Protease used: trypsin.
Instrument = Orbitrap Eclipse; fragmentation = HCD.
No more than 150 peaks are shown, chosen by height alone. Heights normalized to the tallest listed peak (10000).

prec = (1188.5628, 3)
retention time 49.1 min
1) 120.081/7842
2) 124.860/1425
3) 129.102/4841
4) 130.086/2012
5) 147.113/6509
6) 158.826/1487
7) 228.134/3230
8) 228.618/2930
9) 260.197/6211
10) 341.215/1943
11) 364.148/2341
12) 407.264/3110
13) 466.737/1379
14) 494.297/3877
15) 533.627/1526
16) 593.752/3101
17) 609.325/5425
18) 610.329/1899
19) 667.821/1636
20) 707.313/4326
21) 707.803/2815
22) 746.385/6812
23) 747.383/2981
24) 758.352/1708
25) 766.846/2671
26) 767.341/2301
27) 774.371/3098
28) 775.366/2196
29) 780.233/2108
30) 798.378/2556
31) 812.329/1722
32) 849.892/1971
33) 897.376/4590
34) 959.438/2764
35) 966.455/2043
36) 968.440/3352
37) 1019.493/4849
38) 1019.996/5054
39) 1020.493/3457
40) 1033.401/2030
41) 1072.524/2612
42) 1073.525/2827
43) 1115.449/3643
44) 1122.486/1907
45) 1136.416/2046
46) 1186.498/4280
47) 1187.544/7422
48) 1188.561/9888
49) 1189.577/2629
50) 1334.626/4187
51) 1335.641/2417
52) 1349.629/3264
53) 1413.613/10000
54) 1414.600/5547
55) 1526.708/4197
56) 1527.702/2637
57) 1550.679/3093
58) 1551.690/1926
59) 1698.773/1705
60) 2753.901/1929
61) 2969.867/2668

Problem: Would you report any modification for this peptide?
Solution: Yes, modified as follows: oxidation on M24 and trioxidation on C26.

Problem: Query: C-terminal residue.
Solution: Lysine, K.

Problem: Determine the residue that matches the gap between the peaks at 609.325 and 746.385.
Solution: Observed difference: 137.060. Matching residue: histidine (H). Residue mass: 137.059.

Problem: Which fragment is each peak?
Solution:
| m/z | ion |
|---|---|
| 147.113 | y1 |
| 260.197 | y2 |
| 407.264 | y3 |
| 494.297 | y4 |
| 609.325 | y5 |
| 746.385 | y6 |
| 897.376 | y7 |
| 1115.449 | y9 |
| 1186.498 | y10 |
| 593.752 | y10(2+) |
| 1413.613 | y13 |
| 707.313 | y13(2+) |
| 1526.708 | y14 |
| 774.371 | b7 |
| 959.438 | b9 |
| 1072.524 | b10 |
| 1334.626 | b12 |
| 667.821 | b12(2+) |
| 1550.679 | b14 |
| 1019.493 | b18(2+) |
| 129.102 | y1-H2O |
| 130.086 | y1-NH3 |
| 1122.486 | y10-CH4SO |
| 766.846 | b14-H2O(2+) |
| 1188.561 | precursor(3+) |
| 228.134 | internal LN |
| 364.148 | internal FSE |
| 120.081 | immonium F |
| 610.329 | y5 13C |
| 747.383 | y6 13C |
| 767.341 | b14-H2O(2+) 13C |
| 1019.996 | b18(2+) 13C |
| 1020.493 | b18(2+) 13C2 |
| 1073.525 | b10 13C |
| 1335.641 | b12 13C |
| 1527.702 | y14 13C |
| 1551.690 | b14 13C |

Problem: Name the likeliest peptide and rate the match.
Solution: KLDTNSDGQLDFSEFLNLIGGLAM(ox)AC(triox)HDSFLK
Reliability: 90%